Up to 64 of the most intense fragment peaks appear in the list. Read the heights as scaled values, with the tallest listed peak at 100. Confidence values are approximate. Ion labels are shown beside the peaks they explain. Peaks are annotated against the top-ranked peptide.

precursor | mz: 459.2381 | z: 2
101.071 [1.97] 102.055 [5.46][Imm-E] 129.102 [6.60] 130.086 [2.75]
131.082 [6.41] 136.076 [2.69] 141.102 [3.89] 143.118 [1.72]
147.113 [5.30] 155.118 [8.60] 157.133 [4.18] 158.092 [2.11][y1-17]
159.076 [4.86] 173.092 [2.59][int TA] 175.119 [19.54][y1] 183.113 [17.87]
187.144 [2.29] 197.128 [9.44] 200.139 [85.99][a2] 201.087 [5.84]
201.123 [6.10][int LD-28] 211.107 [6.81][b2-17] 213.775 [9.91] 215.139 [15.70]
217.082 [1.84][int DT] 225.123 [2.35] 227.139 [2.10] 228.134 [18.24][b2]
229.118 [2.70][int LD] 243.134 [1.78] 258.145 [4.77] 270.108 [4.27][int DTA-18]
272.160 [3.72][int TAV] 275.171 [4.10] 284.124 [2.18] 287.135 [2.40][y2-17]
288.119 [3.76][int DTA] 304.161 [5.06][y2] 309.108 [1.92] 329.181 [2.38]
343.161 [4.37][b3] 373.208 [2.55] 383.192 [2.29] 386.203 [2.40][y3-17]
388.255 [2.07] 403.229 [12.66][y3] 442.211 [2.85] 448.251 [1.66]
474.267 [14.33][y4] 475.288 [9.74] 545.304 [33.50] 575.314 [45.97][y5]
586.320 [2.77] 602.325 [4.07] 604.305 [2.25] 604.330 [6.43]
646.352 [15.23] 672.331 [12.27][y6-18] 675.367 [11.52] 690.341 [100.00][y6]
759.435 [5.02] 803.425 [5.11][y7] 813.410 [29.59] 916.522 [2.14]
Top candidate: NLDTAVER
Confidence: 0.99
Close rivals: none in contention
PTMs: none; Molecular formula: C37H64N12O15; Monoisotopic mass: 916.4614 Da; Precursor mass error: +0.3 ppm; Intensity explained: 58%; Cleavages seen: 7 of 7; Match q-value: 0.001; Neutral mass: 916.462 Da

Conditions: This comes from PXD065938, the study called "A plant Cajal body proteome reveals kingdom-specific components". Organism: Nicotiana benthamiana. Sample details: material: leaf; extract: streptavidin-enriched biotinylated proteins; treatment: biotin labelling; method: Q Exactive HF, top7; pooled peak list. Peptides were produced with trypsin as the protease. Charge deconvolution was applied to those fragments whose charge was readable.